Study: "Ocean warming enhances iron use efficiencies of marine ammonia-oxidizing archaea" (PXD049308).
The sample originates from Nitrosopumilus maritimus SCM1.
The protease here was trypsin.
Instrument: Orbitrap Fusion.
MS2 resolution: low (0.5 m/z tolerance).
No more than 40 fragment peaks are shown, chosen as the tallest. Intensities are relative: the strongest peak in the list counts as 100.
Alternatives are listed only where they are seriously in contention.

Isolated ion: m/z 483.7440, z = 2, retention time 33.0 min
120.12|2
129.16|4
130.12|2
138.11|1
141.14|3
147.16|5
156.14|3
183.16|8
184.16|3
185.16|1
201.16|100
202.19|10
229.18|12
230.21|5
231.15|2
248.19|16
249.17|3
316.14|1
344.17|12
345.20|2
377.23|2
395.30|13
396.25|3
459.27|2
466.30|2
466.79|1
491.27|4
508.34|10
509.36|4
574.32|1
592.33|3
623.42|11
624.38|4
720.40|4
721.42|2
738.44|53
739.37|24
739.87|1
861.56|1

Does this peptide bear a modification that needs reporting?
No, none to report.

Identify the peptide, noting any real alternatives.
1. DLDDLFTK (0.99)

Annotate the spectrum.
m/z 147.16: y1
m/z 248.19: y2
m/z 395.30: y3
m/z 508.34: y4
m/z 623.42: y5
m/z 738.44: y6
m/z 229.18: b2
m/z 344.17: b3
m/z 129.16: y1-18
m/z 491.27: y4-17
m/z 720.40: y6-18
m/z 201.16: a2
m/z 120.12: immonium F
m/z 396.25: y3 isotope
m/z 509.36: y4 isotope
m/z 624.38: y5 isotope
m/z 739.37: y6 isotope

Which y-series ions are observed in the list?
y1, y2, y3, y4, y5 and y6.

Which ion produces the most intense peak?
Peak m/z 201.16 -> a2: the first 2 residues (DL), charge 1+, minus CO.

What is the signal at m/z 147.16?
m/z 147.16 represents y1, namely the last residue (K), charge 1+.